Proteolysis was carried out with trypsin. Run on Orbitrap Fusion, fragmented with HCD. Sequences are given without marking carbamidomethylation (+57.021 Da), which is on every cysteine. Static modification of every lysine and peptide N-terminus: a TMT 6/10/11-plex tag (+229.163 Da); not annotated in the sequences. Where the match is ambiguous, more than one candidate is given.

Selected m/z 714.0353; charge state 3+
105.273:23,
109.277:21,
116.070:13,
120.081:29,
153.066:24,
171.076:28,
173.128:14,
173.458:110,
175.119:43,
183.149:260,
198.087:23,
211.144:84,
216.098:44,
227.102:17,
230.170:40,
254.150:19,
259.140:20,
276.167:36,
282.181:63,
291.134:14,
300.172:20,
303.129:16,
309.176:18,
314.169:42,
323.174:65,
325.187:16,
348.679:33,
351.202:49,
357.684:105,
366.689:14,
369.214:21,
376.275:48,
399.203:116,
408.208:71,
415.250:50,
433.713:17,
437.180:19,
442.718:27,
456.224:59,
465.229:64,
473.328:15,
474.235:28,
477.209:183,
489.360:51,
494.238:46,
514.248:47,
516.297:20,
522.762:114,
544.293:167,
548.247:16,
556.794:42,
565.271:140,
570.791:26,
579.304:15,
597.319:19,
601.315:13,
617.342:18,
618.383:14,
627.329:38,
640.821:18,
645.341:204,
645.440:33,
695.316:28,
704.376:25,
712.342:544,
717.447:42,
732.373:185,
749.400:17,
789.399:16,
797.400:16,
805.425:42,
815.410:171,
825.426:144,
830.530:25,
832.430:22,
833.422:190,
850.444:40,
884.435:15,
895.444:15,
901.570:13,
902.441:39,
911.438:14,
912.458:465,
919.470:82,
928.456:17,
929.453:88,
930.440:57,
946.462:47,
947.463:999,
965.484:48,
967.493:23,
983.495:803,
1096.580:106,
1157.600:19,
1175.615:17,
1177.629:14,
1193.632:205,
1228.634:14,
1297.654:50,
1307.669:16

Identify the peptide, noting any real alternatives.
{"GQETSTNPIASIFAW(diox)TR": "strong, 90%"}

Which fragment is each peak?
120.08 -> immonium F, 175.12 -> y1, 183.15 -> internal-PI-CO, 198.09 -> internal-TN-H2O, 211.14 -> internal-PI, 216.10 -> internal-TN, 230.17 -> cleaved tag, 259.14 -> y2-NH3, 276.17 -> y2, 282.18 -> internal-PIA, 303.13 -> internal-STN, 325.19 -> internal-NPI, 369.21 -> internal-PIAS, 415.25 -> b2, 437.18 -> internal-FAW(diox), 477.21 -> y3-NH3, 494.24 -> y3, 516.30 -> a3, 544.29 -> b3, 548.25 -> y4-NH3, 565.27 -> y4, 597.32 -> y10^2+, 617.34 -> a4, 627.33 -> b4-H2O, 645.34 -> b4, 695.32 -> y5-NH3, 704.38 -> a5, 712.34 -> y5, 732.37 -> b5, 805.43 -> a6, 815.41 -> b6-H2O, 825.43 -> y6, 833.42 -> b6, 912.46 -> y7, 919.47 -> a7, 929.45 -> b7-H2O, 930.44 -> b7-NH3, 947.46 -> b7, 965.48 -> y8-H2O, 983.50 -> y8, 1096.58 -> y9, 1157.60 -> b9, 1175.62 -> y10-H2O, 1193.63 -> y10, 1228.63 -> b10, 1297.65 -> b11-H2O, 1307.67 -> y11

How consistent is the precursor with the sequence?
theoretical_mz=714.0339; error=+1.9 ppm.